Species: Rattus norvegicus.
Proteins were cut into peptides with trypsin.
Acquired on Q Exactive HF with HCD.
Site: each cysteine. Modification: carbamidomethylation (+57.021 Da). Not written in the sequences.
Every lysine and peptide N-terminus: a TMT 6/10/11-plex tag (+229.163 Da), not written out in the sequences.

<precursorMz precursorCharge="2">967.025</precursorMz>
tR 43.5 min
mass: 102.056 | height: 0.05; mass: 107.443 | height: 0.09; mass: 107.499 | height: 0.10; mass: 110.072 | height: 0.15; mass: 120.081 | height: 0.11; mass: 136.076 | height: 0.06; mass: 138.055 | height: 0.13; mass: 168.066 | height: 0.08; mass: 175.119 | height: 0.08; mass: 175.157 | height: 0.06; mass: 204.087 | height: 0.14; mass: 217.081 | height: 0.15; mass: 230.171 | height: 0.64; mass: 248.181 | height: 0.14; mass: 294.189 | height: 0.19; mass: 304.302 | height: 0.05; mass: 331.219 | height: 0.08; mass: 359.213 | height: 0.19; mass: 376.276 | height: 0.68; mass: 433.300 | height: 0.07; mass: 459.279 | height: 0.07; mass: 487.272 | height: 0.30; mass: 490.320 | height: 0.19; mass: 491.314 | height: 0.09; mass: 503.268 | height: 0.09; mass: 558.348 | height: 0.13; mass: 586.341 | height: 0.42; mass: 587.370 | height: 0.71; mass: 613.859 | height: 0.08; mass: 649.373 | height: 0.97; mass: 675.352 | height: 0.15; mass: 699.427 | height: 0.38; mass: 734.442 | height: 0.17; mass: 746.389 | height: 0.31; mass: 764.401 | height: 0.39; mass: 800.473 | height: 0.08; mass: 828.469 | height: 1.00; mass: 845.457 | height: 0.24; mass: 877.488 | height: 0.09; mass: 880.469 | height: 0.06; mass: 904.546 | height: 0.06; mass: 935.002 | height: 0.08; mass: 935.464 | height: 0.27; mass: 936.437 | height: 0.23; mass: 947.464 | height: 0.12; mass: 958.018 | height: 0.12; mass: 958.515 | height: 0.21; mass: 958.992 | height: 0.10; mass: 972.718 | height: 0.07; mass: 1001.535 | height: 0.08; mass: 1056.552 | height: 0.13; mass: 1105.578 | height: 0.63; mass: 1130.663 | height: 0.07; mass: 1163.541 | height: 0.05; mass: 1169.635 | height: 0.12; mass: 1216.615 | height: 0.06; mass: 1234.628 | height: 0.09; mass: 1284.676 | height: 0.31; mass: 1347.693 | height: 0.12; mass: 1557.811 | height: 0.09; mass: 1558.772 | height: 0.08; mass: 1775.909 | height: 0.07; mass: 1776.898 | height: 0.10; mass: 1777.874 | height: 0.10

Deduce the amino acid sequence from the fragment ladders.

The precursor ion (m/z 967.025, charge 2+) has a neutral mass of 1932.035 Da.

Starting from water plus a proton (19.018), the y series reads from the C-terminus:
y1 376.276: +357.258 = K(+229.16)
y? 649.373: +273.097 = a gap consistent with C(+57.02) + L/I, or S + W
y? 764.401: +115.028 = maybe D
y? 877.488: +113.087 = L/I
y? 1105.578: +228.090 = a gap consistent with M + P, or N + N
y? 1234.628: +129.050 = E
y? 1347.693: +113.065 = L/I
Spacing between the final y ion and MH+: 585.35 = unidentified residues

Starting from a proton (1.007), the b series reads from the N-terminus:
b1 359.213: +358.206 = E with the terminal +229.16
b2 487.272: +128.059 = Q
b3 586.341: +99.069 = V
b4 699.427: +113.086 = L/I
b5 828.469: +129.042 = E
b7 1056.552: +228.083 = a gap consistent with M + P, or N + N
b8 1169.635: +113.083 = L/I
b9 1284.676: +115.041 = maybe D

Reading, N- to C-terminus: EQVLE[228.083 Da]L[115.041 Da][273.097 Da]K (unresolved stretches are given as masses). L is written for L/I.

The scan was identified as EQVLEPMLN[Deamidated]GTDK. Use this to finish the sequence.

228.083 = PM (calculated 228.093)
115.041 = N[Deamidated] (calculated 115.027)
273.097 = GTD (calculated 273.096)
The peptide's calculated mass is 1932.028 Da.

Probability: 0.99
Interpreted peaks:
immonium E: 102.056
internal TD: 217.081
tag ion: 230.171
a1: 331.219
b1: 359.213
y1: 376.276
a2: 459.279
b2: 487.272
a3: 558.348
b3: 586.341
y4: 649.373
b4: 699.427
y5-H2O: 746.389
y5: 764.401
a5: 800.473
b5: 828.469
y6: 877.488
p-H2O 2+: 958.018
p-NH3 2+: 958.515
b7: 1056.552
y8: 1105.578
b8: 1169.635
y9-H2O: 1216.615
y9: 1234.628
b9: 1284.676
y10: 1347.693
y12-NH3: 1557.811